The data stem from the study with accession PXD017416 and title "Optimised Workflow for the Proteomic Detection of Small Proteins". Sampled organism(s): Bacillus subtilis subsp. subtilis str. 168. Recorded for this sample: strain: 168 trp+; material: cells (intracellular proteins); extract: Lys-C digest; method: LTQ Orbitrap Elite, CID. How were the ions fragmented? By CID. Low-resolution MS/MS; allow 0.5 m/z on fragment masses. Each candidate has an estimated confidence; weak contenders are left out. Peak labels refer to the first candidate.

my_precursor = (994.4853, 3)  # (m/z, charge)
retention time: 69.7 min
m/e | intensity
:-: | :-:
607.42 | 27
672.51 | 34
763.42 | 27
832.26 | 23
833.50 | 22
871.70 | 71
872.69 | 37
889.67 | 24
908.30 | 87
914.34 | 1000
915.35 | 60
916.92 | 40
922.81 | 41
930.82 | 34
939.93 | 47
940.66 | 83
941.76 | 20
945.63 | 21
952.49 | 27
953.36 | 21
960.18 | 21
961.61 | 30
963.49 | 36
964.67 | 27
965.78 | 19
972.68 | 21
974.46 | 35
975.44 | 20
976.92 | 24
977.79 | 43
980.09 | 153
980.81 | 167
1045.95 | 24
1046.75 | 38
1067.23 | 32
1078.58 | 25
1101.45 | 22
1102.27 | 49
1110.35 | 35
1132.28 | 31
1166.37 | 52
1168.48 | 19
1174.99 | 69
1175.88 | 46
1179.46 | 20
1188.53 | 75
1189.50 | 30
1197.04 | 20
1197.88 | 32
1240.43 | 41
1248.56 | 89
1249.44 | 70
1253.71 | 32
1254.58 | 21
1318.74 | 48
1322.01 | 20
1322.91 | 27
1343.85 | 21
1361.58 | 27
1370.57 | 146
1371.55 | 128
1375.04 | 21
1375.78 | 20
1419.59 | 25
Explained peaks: y5 (607.42) | b6 (763.42) | y8 (963.49) | y8 iso1 (964.67) | y17-18(2+) or y17-17(2+) (980.81) | y9 (1078.58) | y21(2+) (1248.56) | y23(2+) (1370.57)
Matches:
- [Delta:H(2)C(2)]-TDPFFEQLVHGVLEHQDQLDEMISK - 85%
- none of these - 15%
Mods: an acetaldehyde adduct on the N-terminus
Share of listed intensity explained: 15%
Backbone bonds with an ion: 6 of 24
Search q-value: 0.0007
Protein: Transcription antitermination protein NusB (nusB, P54520)
Protein positions: 37-61
Neutral mass: 2980.434 Da